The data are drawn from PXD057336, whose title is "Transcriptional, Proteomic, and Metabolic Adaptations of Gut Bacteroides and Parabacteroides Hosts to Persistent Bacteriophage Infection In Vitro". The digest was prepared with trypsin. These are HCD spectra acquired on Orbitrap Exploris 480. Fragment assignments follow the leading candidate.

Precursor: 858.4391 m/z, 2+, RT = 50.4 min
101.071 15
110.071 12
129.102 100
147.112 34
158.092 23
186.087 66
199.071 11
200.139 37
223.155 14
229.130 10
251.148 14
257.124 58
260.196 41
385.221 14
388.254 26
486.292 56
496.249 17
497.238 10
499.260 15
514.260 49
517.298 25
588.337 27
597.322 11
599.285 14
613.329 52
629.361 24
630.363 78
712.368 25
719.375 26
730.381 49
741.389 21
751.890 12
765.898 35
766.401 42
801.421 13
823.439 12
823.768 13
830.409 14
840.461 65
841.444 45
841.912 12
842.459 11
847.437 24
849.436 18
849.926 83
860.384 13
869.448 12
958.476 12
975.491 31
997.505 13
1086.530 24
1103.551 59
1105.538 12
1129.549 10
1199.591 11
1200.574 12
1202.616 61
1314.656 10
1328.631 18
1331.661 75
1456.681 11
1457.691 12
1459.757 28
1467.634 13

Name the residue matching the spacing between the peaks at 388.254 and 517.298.
The step is 129.044; glutamate (E) has residue mass 129.043 and matches it.

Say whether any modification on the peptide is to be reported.
No modifications to list.

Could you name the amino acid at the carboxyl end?
It is lysine (K).

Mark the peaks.
147.112: y1 +K
260.196: y2 +L
388.254: y3 +Q
517.298: y4 +E
588.337: y5 +A
719.375: y6 +M
847.437: y7 +Q
975.491: y8 +Q
1103.551: y9 +Q
1202.616: y10 +V
1331.661: y11 +E
1459.757: y12 +K
730.381: y12^2
765.898: y13^2 +A
801.421: y14^2 +A
186.087: b2 +NA
257.124: b3 +A
385.221: b4 +K
514.260: b5 +E
613.329: b6 +V
741.389: b7 +Q
869.448: b8 +Q
997.505: b9 +Q
499.260: b9^2
1199.591: b11 +MA
1328.631: b12 +E
1456.681: b13 +Q
129.102: y1-H2O
830.409: y7-NH3
1086.530: y9-NH3
496.249: b5-H2O
497.238: b5-NH3
158.092: a2
229.130: a3
849.436: p-H2O^2
849.926: p-NH3^2
200.139: internal-AK
101.071: imm(Q)
766.401: y13^2 13C
1457.691: b13 13C

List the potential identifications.
#1 NAAKEVQQQMAEQLK - secure